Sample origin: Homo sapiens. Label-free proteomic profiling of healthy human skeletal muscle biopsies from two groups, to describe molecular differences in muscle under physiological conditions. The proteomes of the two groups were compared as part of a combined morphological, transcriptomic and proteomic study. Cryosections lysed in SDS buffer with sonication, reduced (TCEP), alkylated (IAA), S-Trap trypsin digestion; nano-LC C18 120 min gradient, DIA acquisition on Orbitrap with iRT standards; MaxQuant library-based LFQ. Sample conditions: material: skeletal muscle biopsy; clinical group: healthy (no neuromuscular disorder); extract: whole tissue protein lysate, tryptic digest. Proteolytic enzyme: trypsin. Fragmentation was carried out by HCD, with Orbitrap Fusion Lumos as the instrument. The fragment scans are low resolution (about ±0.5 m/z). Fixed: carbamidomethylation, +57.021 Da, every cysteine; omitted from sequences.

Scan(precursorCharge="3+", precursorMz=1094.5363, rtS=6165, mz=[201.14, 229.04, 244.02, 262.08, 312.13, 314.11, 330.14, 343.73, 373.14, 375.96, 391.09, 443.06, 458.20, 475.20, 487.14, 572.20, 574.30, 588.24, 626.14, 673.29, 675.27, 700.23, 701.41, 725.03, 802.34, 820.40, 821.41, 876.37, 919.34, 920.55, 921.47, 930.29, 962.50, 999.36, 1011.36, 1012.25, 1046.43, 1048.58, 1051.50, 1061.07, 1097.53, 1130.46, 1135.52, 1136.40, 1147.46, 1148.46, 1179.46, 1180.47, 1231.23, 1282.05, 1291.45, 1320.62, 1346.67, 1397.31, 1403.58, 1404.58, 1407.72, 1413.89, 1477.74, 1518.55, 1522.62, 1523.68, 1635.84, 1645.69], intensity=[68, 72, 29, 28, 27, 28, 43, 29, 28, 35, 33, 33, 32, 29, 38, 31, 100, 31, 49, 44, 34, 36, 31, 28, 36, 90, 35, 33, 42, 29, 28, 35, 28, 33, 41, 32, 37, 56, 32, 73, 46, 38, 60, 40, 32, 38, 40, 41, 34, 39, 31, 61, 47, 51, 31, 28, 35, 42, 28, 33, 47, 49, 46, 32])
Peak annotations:
201.14	a2
229.04	b2
312.13	b3-H2O
330.14	b3
391.09	y3-H2O
475.20	b8 2+
1011.36	y17 2+
1179.46	y10
1180.47	b21 2+
1231.23	y21 2+
1282.05	y22 2+
1403.58	y12
1404.58	y12 13C
1645.69	y14
Likeliest peptide: DLTCTETQNVVFEVELSHSGIDVLWN[Deamidated]FK, 25%; else DLTCTETQNVVFEVELSHSGIDVLWNFK with an M+1 precursor, 15%; else another sequence or form, 60%
Observed mass: 3280.587 Da